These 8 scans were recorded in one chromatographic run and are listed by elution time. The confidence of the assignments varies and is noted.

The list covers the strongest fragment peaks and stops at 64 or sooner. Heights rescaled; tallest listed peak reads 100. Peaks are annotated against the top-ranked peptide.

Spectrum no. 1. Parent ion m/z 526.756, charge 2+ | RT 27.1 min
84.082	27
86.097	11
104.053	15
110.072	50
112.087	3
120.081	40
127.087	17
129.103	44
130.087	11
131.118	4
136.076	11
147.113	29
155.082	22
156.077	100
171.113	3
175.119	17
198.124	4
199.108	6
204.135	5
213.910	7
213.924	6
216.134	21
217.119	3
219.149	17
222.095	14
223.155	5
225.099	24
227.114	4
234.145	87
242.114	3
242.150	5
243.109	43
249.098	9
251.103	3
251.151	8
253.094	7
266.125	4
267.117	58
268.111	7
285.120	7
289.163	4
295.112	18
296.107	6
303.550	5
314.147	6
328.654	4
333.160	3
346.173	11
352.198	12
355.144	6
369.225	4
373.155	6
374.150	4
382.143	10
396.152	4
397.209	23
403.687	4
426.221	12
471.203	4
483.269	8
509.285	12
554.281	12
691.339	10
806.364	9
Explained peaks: 175.119 = y1 | 289.163 = y2 | 426.221 = y3 | 554.281 = y4 | 691.339 = y5 | 346.173 = y5++ | 806.364 = y6 | 403.687 = y6++ | 314.147 = b5++ | 219.149 = a2 | 110.072 = imm. H | 112.087 = imm. R-NH3 | 120.081 = imm. F
Suggested sequence: FVDHQHNR
Est. probability: 0.99
Calculated monoisotopic mass: 1051.4948 Da

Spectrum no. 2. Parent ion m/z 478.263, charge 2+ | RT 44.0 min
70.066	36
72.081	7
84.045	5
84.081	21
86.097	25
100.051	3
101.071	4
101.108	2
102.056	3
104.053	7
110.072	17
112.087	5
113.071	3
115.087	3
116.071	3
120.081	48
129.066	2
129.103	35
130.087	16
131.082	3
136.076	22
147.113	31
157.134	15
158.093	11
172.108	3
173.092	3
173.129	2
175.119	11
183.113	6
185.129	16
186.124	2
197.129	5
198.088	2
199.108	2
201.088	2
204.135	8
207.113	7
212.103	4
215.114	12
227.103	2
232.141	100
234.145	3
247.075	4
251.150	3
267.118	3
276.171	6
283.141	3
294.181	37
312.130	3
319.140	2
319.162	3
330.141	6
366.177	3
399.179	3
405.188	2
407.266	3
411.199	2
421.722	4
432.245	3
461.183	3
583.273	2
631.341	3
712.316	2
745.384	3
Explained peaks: 147.113 = y1 | 204.135 = y2 | 319.162 = y3 | 432.245 = y4 | 631.341 = y6 | 745.384 = y7 | 421.722 = y8++ | 129.103 = y1-H2O | 130.087 = y1-NH3 | 186.124 = y2-H2O | 283.141 = internal PNA | 411.199 = internal PNAQ | 70.066 = imm. P | 84.045 = imm. Q-NH3 | 84.081 = imm. K-NH3 | 86.097 = imm. L/I | 101.071 = imm. Q | 101.108 = imm. K
Suggested sequence: IPNAQIDGK
Est. probability: 0.99
Calculated monoisotopic mass: 954.5134 Da
From protein: O-acetyltransferase OatA (oatA, Q99R71)

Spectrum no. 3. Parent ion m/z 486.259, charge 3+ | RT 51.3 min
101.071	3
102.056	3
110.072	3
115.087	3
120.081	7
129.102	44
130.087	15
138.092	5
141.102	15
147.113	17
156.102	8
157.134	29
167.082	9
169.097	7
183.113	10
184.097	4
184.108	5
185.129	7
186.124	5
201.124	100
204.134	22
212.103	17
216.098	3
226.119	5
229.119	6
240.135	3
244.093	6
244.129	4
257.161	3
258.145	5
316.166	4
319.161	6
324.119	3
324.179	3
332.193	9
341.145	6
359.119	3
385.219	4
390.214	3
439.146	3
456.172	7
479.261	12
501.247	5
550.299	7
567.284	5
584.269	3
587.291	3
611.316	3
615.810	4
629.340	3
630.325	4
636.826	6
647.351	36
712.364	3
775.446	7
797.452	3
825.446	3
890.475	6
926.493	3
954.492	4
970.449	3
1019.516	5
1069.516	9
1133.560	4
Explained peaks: 147.113 = y1 | 204.134 = y2 | 319.161 = y3 | 587.291 = y10++ | 636.826 = y11++ | 185.129 = b2 | 129.102 = y1-H2O | 130.087 = y1-NH3 | 186.124 = y2-H2O | 157.134 = a2 | 102.056 = imm. E
Suggested sequence: ALVERPETLEDGK
Est. probability: 0.90
Calculated monoisotopic mass: 1455.7569 Da
Probable co-eluting peptide: DLPNEDKPAFGQK [z=3] - 229.119 = b2 | 332.193 = y3 | 479.261 = y4 | 550.299 = y5 | 647.351 = y6 | 775.446 = y7 | 890.475 = y8 | 1019.516 = y9 | 1133.560 = y10

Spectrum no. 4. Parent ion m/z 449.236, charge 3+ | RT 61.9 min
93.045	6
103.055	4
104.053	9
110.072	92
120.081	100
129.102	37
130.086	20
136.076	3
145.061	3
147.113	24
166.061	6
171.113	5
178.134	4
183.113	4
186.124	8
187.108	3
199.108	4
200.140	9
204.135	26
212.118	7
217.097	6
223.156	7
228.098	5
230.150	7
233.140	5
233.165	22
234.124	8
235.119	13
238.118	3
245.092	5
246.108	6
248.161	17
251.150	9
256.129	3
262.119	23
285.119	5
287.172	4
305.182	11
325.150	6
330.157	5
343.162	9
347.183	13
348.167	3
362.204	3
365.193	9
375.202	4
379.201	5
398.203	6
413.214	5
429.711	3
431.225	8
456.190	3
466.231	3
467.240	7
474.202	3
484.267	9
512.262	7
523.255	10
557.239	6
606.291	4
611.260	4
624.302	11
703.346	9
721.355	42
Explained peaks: 147.113 = y1 | 248.161 = y2 | 379.201 = y3 | 466.231 = y4 | 523.255 = y5 | 624.302 = y6 | 721.355 = y7 | 429.711 = y8++ | 375.202 = b3 | 129.102 = y1-H2O | 130.086 = y1-NH3 | 230.150 = y2-H2O | 606.291 = y6-H2O | 703.346 = y7-H2O | 233.165 = a2 | 145.061 = internal GS | 171.113 = internal PT-CO | 199.108 = internal PT | 223.156 = internal LH-CO | 228.098 = internal TGS-H2O | 234.124 = internal FN-CO | 235.119 = internal HP | 238.118 = internal PTG-H2O | 246.108 = internal TGS | 251.150 = internal LH | 256.129 = internal PTG | 262.119 = internal FN | 343.162 = internal PTGS | 365.193 = internal NLH | 474.202 = internal PTGSM | 512.262 = internal FNLH | 104.053 = imm. M | 110.072 = imm. H | 120.081 = imm. F
Suggested sequence: LFNLHPTGSMTK
Est. probability: 0.99
Calculated monoisotopic mass: 1344.6860 Da

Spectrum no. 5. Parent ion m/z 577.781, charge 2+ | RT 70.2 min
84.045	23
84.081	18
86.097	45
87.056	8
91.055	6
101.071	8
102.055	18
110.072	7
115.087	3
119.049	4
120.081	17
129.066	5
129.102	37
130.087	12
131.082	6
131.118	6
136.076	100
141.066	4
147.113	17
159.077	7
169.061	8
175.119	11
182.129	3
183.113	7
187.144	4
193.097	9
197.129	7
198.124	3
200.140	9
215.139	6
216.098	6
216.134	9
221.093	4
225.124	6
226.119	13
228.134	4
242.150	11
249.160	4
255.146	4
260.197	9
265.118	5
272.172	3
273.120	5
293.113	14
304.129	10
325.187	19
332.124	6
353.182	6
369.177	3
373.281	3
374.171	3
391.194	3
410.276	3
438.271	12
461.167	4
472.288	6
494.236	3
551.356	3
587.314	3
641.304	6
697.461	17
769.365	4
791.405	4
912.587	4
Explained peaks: 175.119 = y1 | 494.236 = y4 | 641.304 = y5 | 769.365 = y6 | 159.077 = b2 | 273.120 = b3 | 141.066 = b2-H2O | 369.177 = b4-NH3 | 131.082 = a2 | 84.045 = imm. Q-NH3 | 86.097 = imm. L/I | 87.056 = imm. N | 101.071 = imm. Q | 120.081 = imm. F
Suggested sequence: SANIQFGFDR
Est. probability: 0.99
Calculated monoisotopic mass: 1153.5516 Da

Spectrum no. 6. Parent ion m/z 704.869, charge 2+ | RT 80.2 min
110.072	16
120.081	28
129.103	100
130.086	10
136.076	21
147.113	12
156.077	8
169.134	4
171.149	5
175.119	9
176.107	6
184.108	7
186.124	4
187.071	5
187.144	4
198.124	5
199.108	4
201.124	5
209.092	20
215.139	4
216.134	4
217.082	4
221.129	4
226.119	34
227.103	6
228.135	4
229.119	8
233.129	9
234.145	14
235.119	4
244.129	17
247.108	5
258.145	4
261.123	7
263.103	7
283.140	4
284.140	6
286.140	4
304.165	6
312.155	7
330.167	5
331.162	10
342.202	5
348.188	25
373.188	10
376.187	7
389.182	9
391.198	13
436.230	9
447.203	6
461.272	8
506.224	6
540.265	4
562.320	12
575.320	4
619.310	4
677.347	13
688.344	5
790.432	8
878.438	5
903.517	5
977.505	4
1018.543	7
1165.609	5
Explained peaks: 147.113 = y1 | 234.145 = y2 | 348.188 = y3 | 461.272 = y4 | 562.320 = y5 | 677.347 = y6 | 790.432 = y7 | 903.517 = y8 | 1018.543 = y9 | 1165.609 = y10 | 244.129 = b2 | 391.198 = b3 | 506.224 = b4 | 619.310 = b5 | 129.103 = y1-H2O | 130.086 = y1-NH3 | 331.162 = y3-NH3 | 226.119 = b2-H2O | 227.103 = b2-NH3 | 373.188 = b3-H2O | 216.134 = a2 | 187.144 = internal TI-CO | 201.124 = internal DL-CO | 215.139 = internal TI | 217.082 = internal DT | 228.135 = internal IN | 229.119 = internal DL | 263.103 = internal FD | 312.155 = internal LDT-H2O | 330.167 = internal LDT | 342.202 = internal DLL | 376.187 = internal FDL | 120.081 = imm. F
Suggested sequence: DKFDLLDTINSK
Est. probability: 0.99
Calculated monoisotopic mass: 1407.7246 Da

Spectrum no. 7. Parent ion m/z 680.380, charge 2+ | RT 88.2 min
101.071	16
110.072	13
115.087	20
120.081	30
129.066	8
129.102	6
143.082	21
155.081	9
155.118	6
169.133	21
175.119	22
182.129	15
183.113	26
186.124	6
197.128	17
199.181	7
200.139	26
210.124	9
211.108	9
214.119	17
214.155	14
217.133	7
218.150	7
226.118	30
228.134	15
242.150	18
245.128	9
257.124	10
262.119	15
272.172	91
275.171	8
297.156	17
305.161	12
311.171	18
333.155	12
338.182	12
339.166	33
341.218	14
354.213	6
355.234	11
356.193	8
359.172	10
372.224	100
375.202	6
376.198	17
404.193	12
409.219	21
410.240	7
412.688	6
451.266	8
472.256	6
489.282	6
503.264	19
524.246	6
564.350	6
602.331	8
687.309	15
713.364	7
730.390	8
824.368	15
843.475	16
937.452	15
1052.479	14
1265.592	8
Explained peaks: 218.150 = y2 | 275.171 = y3 | 372.224 = y4 | 503.264 = y5 | 602.331 = y6 | 730.390 = y7 | 843.475 = y8 | 143.082 = b2 | 257.124 = b4 | 404.193 = b5 | 129.102 = y1-H2O | 200.139 = y2-H2O | 354.213 = y4-H2O | 713.364 = y7-NH3 | 115.087 = a2 | 376.198 = a5 | 226.118 = internal PGA | 262.119 = internal GGF | 333.155 = internal AGGF | 341.218 = internal IQV | 355.234 = internal IIQ | 359.172 = internal QVM | 375.202 = internal GGFI | 472.256 = internal IQVM | 101.071 = imm. Q | 120.081 = imm. F
Suggested sequence: AAGGFIIQVMPGAK
Est. probability: 0.90
Calculated monoisotopic mass: 1358.7380 Da
From protein: 33 kDa chaperonin (hslO, P64400)

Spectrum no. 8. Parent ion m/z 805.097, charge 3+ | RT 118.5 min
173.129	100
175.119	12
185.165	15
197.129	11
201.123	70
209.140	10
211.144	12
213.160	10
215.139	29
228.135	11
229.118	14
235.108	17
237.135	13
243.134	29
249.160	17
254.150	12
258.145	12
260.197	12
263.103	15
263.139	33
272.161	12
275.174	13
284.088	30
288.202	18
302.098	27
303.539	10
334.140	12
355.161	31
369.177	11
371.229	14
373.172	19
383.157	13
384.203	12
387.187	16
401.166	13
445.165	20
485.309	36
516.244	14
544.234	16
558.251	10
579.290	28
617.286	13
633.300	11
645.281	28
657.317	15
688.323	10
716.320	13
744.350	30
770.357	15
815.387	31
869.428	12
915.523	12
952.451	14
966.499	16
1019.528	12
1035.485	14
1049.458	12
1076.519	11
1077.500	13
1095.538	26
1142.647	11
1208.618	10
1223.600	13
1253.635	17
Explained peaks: 275.174 = y2 | 485.309 = y4 | 579.290 = b6 | 952.451 = b9 | 1223.600 = b12 | 258.145 = y2-NH3 | 371.229 = y3-NH3 | 1035.485 = b10-H2O
Suggested sequence: HIEAAGPFETIGIAGFFGLPIQK
Est. probability: 0.60

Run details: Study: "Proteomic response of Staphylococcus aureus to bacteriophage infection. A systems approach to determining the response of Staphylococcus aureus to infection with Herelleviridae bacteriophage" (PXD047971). Sample from Staphylococcus aureus. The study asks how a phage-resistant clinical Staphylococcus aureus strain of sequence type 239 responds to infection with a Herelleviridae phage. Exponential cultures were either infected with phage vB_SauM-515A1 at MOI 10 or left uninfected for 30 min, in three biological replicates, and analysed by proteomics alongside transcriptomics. Conditions of this sample: strain: SA191REV (sequence type 239); material: cells; medium: LB. Enzyme: trypsin. Data were collected on Q Exactive HF.